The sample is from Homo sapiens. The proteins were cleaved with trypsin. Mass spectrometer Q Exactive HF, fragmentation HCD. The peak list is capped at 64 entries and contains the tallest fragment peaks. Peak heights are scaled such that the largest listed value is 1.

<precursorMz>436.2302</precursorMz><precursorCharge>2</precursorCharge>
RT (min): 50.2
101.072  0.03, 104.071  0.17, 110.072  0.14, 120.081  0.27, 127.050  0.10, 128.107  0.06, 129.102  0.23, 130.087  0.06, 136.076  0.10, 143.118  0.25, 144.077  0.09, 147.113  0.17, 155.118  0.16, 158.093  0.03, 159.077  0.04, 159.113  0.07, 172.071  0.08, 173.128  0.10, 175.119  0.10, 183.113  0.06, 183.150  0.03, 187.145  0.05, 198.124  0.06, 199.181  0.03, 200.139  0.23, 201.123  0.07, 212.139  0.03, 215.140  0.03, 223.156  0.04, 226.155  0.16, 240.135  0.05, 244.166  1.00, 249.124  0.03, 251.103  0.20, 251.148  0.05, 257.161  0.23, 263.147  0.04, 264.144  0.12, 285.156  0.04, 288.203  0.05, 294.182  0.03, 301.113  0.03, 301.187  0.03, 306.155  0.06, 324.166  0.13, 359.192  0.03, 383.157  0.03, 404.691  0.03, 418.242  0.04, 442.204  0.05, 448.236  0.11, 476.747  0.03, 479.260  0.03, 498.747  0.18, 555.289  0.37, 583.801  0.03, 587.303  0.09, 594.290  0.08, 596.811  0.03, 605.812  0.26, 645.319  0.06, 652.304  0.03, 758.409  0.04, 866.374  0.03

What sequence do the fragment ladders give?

Precursor m/z = 436.2302, charge = 2+, neutral mass = 870.446 Da.

We read the y series from the C-terminus, starting from water plus a proton (19.018):
y1 147.113: +128.095 = K
y2 244.166: +97.053 = P
y3 359.192: +115.026 = D
y5 587.303: +228.111 = a gap consistent with D + L/I, or E + V, or M + P
Beyond the last y ion, up to the whole peptide (MH+): 284.15 = a gap consistent with Q + R

b series, N-terminal end first, starting from the mass of a proton (1.007):
b1 172.071: +171.064 = N with the terminal +57.02
b2 285.156: +113.085 = L/I

These singly charged ions give only part of the sequence: (cam)-NL[gap 228.111]DPK. Each L may be isoleucine.

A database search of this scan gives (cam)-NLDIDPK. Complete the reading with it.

228.111 Da is DI, whose residues add up to 228.111.
The whole peptide comes to 870.445 Da, against 870.446 measured.

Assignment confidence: 90%
Fragment annotation: {"y1": 147.113, "y2": 244.166, "y3": 359.192, "y5": 587.303, "b1": 172.071, "b2": 285.156, "y1-H2O": 129.102, "y1-NH3": 130.087, "y2-H2O": 226.155, "b3-NH3": 383.157, "a1": 144.077, "a2": 257.161}